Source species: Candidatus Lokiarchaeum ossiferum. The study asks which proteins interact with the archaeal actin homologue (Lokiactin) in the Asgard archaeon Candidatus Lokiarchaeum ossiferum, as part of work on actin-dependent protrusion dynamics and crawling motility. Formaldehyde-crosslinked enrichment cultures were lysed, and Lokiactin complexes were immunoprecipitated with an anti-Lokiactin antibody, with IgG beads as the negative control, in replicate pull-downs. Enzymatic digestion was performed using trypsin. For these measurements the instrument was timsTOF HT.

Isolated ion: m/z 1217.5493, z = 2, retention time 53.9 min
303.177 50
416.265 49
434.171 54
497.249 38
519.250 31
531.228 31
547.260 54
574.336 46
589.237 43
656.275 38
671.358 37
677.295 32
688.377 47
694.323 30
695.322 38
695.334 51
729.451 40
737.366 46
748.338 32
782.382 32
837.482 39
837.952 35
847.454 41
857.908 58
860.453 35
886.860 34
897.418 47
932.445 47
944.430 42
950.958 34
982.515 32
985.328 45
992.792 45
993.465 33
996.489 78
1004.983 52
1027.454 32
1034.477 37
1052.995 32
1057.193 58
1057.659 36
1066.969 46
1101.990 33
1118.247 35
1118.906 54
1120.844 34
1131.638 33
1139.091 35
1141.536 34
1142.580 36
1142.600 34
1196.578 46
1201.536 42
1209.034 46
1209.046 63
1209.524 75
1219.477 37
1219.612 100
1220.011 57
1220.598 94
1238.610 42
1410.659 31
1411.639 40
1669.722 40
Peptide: GDNFIFAC(cam)VNNEAYMNTGIQR (very likely)
Modified residues: carbamidomethylation on C8 | Intensity explained: 21% | Bond coverage: 9 of 20 | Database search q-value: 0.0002 | From protein: Pyruvate synthase subunit PorB (NEF87_002288, A0ABY6HR71)
Explained peaks:
303.177 50 y2
416.265 49 y3
434.171 54 b4
497.249 38 unknown
519.250 31 unknown
531.228 31 unknown
547.260 54 b5
574.336 46 y5
589.237 43 unknown
656.275 38 unknown
671.358 37 y6-NH3
677.295 32 b6-NH3
688.377 47 y6
694.323 30 b6
695.322 38 unknown
695.334 51 unknown
729.451 40 unknown
737.366 46 unknown
748.338 32 b7-NH3
782.382 32 unknown
837.482 39 unknown
837.952 35 unknown
847.454 41 unknown
857.908 58 unknown
860.453 35 unknown
886.860 34 unknown
897.418 47 unknown
932.445 47 unknown
944.430 42 y16(2+)
950.958 34 unknown
982.515 32 unknown
985.328 45 unknown
992.792 45 unknown
993.465 33 unknown
996.489 78 unknown
1004.983 52 unknown
1027.454 32 unknown
1034.477 37 unknown
1052.995 32 unknown
1057.193 58 unknown
1057.659 36 unknown
1066.969 46 unknown
1101.990 33 unknown
1118.247 35 unknown
1118.906 54 unknown
1120.844 34 unknown
1131.638 33 unknown
1139.091 35 unknown
1141.536 34 unknown
1142.580 36 unknown
1142.600 34 unknown
1196.578 46 unknown
1201.536 42 unknown
1209.034 46 parent-NH3(2+)
1209.046 63 unknown
1209.524 75 unknown
1219.477 37 unknown
1219.612 100 unknown
1220.011 57 unknown
1220.598 94 unknown
1238.610 42 unknown
1410.659 31 y12
1411.639 40 unknown
1669.722 40 y14